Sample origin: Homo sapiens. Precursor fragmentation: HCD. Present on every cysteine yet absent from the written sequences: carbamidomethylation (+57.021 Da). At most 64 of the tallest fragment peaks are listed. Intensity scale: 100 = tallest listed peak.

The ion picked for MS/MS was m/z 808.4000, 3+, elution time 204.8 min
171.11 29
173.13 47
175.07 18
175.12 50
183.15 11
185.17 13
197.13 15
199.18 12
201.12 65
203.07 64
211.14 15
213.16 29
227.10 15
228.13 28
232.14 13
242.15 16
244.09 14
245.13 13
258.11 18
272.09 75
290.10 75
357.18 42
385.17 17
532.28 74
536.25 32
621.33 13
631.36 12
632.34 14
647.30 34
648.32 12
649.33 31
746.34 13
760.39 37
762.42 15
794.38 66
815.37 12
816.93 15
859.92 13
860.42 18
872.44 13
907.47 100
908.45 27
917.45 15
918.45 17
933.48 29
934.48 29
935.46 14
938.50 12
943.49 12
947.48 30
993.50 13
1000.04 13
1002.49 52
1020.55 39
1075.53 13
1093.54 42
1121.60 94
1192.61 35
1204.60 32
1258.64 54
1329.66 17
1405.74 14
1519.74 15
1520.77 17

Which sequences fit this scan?
SDSLQEMINFHTILFDQTQR (confidence 99%)

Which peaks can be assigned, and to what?
907.47 y7+, 1121.60 y9+, 290.10 b3+, 272.09 b3-H2O+, 532.28 y4+, 794.38 y6+, 201.12 internal SL, 203.07 b2+, 1258.64 y10+, 1002.49 y16-NH3++, 175.12 y1+, 173.13 internal SL-CO, 1020.55 y8+, 760.39 y12++, 647.30 y5+, 228.13 internal IN, 258.11 internal QE, 175.07 a2+, 385.17 b4-H2O+, 242.15 internal LQ, 1519.74 y12+, 816.93 y13++, 244.09 internal DQ, 1405.74 y11+, 245.13 internal MI